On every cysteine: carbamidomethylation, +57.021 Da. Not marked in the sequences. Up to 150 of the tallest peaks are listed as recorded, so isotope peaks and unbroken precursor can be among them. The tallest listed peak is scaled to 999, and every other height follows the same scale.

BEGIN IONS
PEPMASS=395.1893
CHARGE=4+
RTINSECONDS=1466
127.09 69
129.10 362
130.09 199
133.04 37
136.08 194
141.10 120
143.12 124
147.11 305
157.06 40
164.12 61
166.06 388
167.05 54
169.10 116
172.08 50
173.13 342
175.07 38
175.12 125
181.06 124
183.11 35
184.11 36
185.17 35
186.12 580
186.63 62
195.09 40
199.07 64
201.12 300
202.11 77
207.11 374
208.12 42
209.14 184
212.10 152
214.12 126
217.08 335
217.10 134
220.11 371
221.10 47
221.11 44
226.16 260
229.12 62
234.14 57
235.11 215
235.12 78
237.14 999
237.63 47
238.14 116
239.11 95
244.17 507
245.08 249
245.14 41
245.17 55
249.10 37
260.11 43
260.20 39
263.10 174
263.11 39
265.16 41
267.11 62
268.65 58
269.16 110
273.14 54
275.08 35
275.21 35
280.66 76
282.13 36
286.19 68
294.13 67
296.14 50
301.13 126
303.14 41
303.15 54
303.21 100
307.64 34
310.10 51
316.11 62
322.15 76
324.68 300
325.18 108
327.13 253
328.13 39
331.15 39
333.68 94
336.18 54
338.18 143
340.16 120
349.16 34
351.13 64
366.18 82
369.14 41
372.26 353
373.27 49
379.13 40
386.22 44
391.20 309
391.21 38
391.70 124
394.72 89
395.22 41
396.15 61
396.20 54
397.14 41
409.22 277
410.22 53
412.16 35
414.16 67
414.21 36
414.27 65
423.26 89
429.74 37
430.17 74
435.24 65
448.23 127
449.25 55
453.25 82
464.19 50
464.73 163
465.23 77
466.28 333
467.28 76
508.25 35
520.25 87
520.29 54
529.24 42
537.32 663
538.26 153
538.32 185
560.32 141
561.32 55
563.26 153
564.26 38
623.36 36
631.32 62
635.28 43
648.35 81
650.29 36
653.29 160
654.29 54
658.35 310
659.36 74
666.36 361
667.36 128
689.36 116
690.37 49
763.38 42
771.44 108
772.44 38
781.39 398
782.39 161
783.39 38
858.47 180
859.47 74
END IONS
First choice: VHPNDSFDEAYRK [0.99]
Modifications: none
Molecular formula: C69H100N20O23
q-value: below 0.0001
Annotation: 129.10 y1-H2O | 130.09 y1-NH3 | 136.08 immonium Y | 147.11 y1 | 209.14 a2 | 237.14 b2 | 238.14 b2 iso1 | 269.16 y4 2+ | 282.13 b5 2+ | 286.19 y2-NH3 | 303.21 y2 | 316.11 internal DEA | 324.68 y5-H2O 2+ | 325.18 y5-H2O 2+ iso1 | 327.13 internal PND | 328.13 internal PND iso1 | 333.68 y5 2+ | 349.16 internal HPN | 391.20 y6 2+ | 391.21 internal AYR | 391.70 y6 2+ iso1 | 414.16 internal PNDS | 448.23 b4 | 449.25 y3-NH3 | 464.19 internal HPND | 464.73 y7 2+ | 465.23 y7 2+ iso1 | 466.28 y3 | 467.28 y3 iso1 | 508.25 y8 2+ | 520.25 internal EAYR | 520.29 y4-NH3 | 537.32 y4 | 538.32 y4 iso1 | 563.26 b5 | 564.26 b5 iso1 | 648.35 y5-H2O | 650.29 b6 | 666.36 y5 | 667.36 y5 iso1 | 763.38 y6-H2O | 781.39 y6 | 782.39 y6 iso1 | 783.39 y6 iso2
Likely interfering peptide: HTTLTGCGIPK/3 at m/z 395.54, with 239.11 b2 | 244.17 y2 | 340.16 b3 | 414.27 y4 | 453.25 b4 | 631.32 y6

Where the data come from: The study covers Sulfurospirillum multivorans and Sulfurospirillum cavolei NBRC 109482. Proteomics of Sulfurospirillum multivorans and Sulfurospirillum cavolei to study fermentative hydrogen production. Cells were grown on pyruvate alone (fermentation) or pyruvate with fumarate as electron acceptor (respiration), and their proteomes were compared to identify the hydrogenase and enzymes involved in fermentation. Experimental condition: material: cells; extract: crude extract, short SDS gel cleanup. Proteins were cut into peptides with trypsin. Acquired on Orbitrap Fusion with HCD.